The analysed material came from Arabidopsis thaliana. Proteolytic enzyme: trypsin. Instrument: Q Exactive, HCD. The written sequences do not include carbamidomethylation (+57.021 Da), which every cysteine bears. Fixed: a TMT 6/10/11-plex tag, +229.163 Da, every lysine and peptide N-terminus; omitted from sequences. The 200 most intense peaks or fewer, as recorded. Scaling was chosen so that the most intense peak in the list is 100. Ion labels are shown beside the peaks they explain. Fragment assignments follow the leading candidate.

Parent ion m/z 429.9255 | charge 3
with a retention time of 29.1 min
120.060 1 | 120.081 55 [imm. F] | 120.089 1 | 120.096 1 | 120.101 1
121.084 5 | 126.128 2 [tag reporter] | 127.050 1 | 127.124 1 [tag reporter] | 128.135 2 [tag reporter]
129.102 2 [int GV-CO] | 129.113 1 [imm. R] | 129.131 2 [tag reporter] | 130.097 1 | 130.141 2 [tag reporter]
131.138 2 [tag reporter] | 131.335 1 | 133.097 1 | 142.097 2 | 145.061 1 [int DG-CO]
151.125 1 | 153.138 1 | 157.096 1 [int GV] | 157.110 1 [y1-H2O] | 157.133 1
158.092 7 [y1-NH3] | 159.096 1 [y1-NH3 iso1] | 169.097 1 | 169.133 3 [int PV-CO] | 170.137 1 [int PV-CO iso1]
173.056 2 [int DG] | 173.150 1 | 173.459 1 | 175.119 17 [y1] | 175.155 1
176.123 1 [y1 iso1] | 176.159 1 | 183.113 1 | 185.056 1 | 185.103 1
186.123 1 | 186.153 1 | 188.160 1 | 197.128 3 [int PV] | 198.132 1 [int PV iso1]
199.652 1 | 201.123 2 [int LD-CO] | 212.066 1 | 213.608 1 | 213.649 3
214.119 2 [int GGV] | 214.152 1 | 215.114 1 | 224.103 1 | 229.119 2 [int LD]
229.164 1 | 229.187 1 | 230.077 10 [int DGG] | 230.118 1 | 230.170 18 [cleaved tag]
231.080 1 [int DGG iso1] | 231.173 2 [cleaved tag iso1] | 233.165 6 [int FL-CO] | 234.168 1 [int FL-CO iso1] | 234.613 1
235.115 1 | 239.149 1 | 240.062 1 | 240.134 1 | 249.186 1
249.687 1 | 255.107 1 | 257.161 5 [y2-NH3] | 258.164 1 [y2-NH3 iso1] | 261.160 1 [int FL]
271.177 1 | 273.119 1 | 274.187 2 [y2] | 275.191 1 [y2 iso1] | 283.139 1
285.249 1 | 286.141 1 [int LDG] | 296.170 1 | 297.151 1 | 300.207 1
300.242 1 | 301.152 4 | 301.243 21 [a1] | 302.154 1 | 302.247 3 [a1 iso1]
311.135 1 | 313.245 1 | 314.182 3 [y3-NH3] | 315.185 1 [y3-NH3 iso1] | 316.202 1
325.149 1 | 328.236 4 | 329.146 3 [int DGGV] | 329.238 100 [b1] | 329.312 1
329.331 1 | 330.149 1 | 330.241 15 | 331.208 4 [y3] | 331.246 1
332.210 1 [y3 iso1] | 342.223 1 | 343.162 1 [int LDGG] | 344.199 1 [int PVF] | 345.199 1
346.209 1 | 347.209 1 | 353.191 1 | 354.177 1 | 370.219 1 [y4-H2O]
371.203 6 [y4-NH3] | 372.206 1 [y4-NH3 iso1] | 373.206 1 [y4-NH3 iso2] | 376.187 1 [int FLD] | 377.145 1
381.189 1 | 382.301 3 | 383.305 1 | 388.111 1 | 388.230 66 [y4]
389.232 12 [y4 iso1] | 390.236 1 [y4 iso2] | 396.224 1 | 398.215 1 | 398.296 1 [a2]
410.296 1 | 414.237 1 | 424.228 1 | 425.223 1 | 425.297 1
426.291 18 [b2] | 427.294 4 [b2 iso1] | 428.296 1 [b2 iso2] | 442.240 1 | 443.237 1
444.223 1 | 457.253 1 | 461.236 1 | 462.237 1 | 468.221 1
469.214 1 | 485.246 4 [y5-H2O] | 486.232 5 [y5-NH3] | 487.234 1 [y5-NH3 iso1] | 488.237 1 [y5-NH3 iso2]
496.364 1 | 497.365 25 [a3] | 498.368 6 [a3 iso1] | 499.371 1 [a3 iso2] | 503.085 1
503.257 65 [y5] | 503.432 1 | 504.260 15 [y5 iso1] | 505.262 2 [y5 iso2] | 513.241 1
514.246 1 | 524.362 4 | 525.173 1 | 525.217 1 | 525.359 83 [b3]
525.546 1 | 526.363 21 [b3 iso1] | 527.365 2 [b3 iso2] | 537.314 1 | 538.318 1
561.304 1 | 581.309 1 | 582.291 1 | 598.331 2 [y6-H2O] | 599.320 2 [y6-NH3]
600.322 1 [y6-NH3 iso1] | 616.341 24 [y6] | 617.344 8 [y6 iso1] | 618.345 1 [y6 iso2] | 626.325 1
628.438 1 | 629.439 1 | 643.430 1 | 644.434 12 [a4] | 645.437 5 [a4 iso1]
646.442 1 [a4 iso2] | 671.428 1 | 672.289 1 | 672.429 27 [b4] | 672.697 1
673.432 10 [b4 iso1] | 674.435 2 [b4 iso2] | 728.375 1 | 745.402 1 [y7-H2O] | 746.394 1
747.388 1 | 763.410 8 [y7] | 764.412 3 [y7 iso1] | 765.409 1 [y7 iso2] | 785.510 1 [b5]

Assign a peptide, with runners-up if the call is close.
- VPVFLDGGVR - 99%